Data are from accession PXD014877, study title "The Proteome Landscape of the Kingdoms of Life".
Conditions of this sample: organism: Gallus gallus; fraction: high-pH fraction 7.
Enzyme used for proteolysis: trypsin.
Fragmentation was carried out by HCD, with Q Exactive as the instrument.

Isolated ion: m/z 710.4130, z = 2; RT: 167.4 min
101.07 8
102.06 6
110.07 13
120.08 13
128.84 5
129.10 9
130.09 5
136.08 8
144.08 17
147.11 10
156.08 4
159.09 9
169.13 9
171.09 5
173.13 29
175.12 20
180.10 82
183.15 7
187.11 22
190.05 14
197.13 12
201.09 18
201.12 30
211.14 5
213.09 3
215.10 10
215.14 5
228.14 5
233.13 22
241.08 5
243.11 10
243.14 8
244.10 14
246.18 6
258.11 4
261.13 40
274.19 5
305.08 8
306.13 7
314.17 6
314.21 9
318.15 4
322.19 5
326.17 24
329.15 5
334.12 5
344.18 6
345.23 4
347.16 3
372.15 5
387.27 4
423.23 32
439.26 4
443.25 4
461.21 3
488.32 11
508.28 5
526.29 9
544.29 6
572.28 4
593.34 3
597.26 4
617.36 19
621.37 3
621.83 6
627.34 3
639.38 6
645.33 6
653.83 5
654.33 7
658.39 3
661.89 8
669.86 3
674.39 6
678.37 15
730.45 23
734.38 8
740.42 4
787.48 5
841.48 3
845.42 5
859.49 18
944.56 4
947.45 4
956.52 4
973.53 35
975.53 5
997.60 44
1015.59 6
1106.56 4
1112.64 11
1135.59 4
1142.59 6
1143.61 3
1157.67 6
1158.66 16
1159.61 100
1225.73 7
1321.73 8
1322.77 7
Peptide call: PPLDPIITVEGLR
Assignment confidence: 0.90
Close rivals: n/a
PTMs: none
Molecular formula: C65H110N16O19
Mass error: -1.3 ppm
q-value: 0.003
Source protein: Cysteine-rich protein 2-binding protein (KAT14, A0A8V0ZEF4)
Neutral mass: 1418.811 Da
Stretches of unproven order: P5-I6, T8-E10, G11-L12
What each peak is:
y9 997.60
b4 423.23
y1 175.12
y10 1112.64
y12^2+ 661.89
y12 1322.77
y11 1225.73
y6 674.39
E immonium 102.06
y7 787.48
y3 345.23